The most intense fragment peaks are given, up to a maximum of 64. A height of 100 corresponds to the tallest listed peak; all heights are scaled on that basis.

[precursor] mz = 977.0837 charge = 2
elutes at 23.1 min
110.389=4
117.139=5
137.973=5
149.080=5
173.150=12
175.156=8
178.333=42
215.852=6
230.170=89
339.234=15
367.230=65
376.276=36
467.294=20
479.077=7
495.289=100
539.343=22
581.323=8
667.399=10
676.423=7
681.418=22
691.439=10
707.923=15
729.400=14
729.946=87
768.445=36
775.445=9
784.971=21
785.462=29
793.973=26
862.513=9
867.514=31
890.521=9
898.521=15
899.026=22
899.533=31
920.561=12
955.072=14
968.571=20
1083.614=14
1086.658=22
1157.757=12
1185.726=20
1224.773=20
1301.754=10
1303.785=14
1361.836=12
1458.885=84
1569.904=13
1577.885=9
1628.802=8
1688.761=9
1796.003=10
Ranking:
1. (+229.16)-HQPHK(+229.16)VTQYK(+229.16) (99%)
Molecular formula: C81[13C]12H148N21[15N]3O21 | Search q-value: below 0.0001 | Measured neutral mass: 1952.153 Da | Residues the ladder does not order: none
Peaks accounted for: y1 at 376.28 | y2 at 539.34 | y3 at 667.40 | y4 at 768.45 | y5 at 867.51 | y6 at 1224.77 | y7 at 1361.84 | y7++ at 681.42 | y8 at 1458.89 | y8++ at 729.95 | y9++ at 793.97 | b1 at 367.23 | b2 at 495.29 | b4 at 729.40 | b5 at 1086.66 | b6 at 1185.73 | b8++ at 707.92 | b9 at 1577.89 | y9-NH3 at 1569.90 | y9-H2O++ at 784.97 | y9-NH3++ at 785.46 | a1 at 339.23 | a2 at 467.29 | precursor-NH3++ at 968.57 | whole tag at 230.17

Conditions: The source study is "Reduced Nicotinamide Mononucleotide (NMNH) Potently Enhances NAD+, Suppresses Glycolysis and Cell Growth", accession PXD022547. organism=Homo sapiens. The study tests whether reduced nicotinamide mononucleotide (NMNH) raises NAD+ and NADH more strongly than NMN and how it affects glycolysis, the TCA cycle and cell growth. Proteomics of human cultured cells treated with NMNH or control used TMT sixplex labelling, so each run holds a mix of conditions, apparently split into HPLC fractions. Conditions of this sample: material: cultured cells. The peptides result from digestion with trypsin. Mass spectrometer Orbitrap Fusion Lumos, fragmentation HCD.